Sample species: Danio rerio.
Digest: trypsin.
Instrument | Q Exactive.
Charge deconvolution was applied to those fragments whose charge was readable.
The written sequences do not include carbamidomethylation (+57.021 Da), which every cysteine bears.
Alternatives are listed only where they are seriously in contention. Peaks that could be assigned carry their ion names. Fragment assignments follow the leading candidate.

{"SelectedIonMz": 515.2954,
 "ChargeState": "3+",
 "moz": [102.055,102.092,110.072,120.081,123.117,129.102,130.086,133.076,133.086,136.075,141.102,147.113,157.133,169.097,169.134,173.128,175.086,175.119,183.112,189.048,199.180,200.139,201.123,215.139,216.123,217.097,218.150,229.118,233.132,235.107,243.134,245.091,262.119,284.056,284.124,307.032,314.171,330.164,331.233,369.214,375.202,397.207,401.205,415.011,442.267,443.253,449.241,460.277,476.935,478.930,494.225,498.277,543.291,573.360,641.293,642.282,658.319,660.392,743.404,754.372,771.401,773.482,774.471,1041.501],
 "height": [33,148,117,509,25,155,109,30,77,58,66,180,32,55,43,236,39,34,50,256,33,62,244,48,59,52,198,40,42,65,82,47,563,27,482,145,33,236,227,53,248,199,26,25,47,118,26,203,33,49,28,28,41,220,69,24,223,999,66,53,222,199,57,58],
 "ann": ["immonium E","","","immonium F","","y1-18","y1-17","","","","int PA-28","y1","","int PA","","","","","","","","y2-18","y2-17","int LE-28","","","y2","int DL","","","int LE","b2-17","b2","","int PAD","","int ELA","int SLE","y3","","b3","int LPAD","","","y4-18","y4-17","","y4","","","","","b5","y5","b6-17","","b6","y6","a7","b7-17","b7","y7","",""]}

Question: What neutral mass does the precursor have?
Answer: M = (m/z − 1.00728) × 3 = 1542.864 Da.

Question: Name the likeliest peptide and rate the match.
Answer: FNLPADLLSLELAK
Confidence: 99%

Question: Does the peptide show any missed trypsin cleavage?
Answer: No.